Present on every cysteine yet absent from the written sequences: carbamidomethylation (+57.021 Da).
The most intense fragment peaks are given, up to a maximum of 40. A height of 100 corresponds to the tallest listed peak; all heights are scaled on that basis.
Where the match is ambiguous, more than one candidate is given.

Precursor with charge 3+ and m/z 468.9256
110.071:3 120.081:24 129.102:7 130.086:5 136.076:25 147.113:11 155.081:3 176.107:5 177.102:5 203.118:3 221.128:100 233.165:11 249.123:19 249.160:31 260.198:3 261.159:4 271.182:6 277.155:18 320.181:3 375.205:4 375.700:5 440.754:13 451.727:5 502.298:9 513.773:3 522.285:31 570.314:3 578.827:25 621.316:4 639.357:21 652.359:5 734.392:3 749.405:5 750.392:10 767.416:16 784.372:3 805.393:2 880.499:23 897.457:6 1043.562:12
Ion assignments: 147.113 is y1, 260.198 is y2, 502.298 is y4, 639.357 is y5, 320.181 is y5 2+, 767.416 is y6, 880.499 is y7, 440.754 is y7 2+, 1043.562 is y8, 522.285 is y8 2+, 578.827 is y9 2+, 652.359 is y10 2+, 249.123 is b2, 129.102 is y1-H2O, 130.086 is y1-NH3, 750.392 is y6-NH3, 375.700 is y6-NH3 2+, 513.773 is y8-NH3 2+, 570.314 is y9-NH3 2+, 621.316 is b10-NH3 2+, 221.128 is a2, 233.165 is int FI-CO, 249.160 is int IY-CO, 261.159 is int FI, 277.155 is int IY, 110.071 is imm H, 120.081 is imm F, 136.076 is imm Y
Ranked matches:
1) TFIYLQHNQLK | 99%
Chemical formula: C66H101N17O17 | Matched intensity: 90% | Backbone bonds with an ion: 9 of 10 | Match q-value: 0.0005 | Protein match: Lumican (Lum, P51886) | Species: Rattus norvegicus | Observed mass: 1403.755 Da | Specificity: one end was not made by the enzyme | Residues whose order the peaks leave open: N8-Q9

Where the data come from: The sample was sourced from Rattus norvegicus. Experimental condition: material: decellularized polycaprolactone fiber reinforced biotube. Digest: trypsin. Instrument used: Orbitrap Fusion. Fragmentation used: HCD.